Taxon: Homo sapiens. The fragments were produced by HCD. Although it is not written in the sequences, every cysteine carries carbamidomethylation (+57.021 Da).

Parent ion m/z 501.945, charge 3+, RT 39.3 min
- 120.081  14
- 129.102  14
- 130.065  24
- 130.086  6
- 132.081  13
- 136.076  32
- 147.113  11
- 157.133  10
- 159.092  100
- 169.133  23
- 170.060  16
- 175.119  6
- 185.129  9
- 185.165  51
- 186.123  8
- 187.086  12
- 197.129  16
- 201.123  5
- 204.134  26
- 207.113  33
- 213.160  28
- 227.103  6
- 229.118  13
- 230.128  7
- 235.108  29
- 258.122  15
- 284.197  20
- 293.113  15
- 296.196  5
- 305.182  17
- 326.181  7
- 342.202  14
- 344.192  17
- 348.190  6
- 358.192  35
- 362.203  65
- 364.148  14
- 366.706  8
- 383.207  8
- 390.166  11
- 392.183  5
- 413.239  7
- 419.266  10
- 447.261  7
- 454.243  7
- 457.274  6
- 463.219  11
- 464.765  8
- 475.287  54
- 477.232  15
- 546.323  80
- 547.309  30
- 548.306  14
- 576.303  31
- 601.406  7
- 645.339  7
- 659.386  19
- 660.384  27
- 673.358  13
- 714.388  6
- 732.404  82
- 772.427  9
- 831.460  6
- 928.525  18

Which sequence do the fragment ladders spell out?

Precursor m/z = 501.945, charge = 3+, neutral mass = 1502.813 Da.

y series, read from the C-terminus, beginning at water plus a proton (19.018):
y1 147.113: +128.095 = K
y2 204.134: +57.021 = G
y3 305.182: +101.048 = T
y4 362.203: +57.021 = G
y5 475.287: +113.084 = L/I
y6 546.323: +71.036 = A
y7 732.404: +186.081 = W
y9 928.525: +196.121 = a gap consistent with P + V
What remains between the final y ion and the whole peptide (MH+)? 575.30 = a gap, not read here

The b ladder begins at 1.007 (a proton) and is read from the N-terminus:
b2 213.160: +212.153 = a gap consistent with L/I + V
b3 284.197: +71.037 = A
b4 447.261: +163.064 = Y
b5 576.303: +129.042 = E
b6 673.358: +97.055 = P
b7 772.427: +99.069 = V

Together the steps give {212.153}AYEPVWALGTGK, with each open stretch written as its mass. Read L as L or I.

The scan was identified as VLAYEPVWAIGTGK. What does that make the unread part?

212.153 Da is VL, whose residues add up to 212.152.
Peptide mass: 1502.813 Da (calculated).

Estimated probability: 0.99
Labelled peaks:
ion	m/z
y1	147.113
y2	204.134
y3	305.182
y4	362.203
y5	475.287
y6	546.323
y7	732.404
y7++	366.706
y9	928.525
y9++	464.765
b2	213.160
b3	284.197
b4	447.261
b5	576.303
b6	673.358
b7	772.427
y1-H2O	129.102
y1-NH3	130.086
y2-H2O	186.123
y4-H2O	344.192
y5-H2O	457.274
y7-H2O	714.388
y7-NH3++	358.192
a2	185.165
a4	419.266
a5	548.306
LA-CO internal	157.133
PV-CO internal	169.133
LA internal	185.129
PV internal	197.129
AY-CO internal	207.113
EP internal	227.103
WA-CO internal	230.128
AY internal	235.108
WA internal	258.122
YE internal	293.113
LAY internal	348.190
AYE internal	364.148
PVW internal	383.207
YEP internal	390.166
PVWA internal	454.243
LAYE internal	477.232
immonium Y	136.076
immonium W	159.092